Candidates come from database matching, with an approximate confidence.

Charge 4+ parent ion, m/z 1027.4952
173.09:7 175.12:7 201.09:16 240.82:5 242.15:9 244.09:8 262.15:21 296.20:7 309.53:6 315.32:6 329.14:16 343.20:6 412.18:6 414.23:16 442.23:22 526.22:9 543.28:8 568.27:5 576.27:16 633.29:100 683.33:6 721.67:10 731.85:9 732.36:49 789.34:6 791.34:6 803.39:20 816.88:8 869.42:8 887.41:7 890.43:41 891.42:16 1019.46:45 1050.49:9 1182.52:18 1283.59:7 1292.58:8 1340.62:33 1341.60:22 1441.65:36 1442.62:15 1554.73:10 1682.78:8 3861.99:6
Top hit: unidentified
Measured neutral mass: 4105.952 Da

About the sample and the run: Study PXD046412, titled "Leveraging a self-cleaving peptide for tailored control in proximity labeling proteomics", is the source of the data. Sample from Homo sapiens. Sample details: material: cells; extract: streptavidin pull-down of biotinylated proteins. Digest: trypsin. Acquisition was done on Q Exactive HF. The fragment scans are low resolution (about ±0.5 m/z).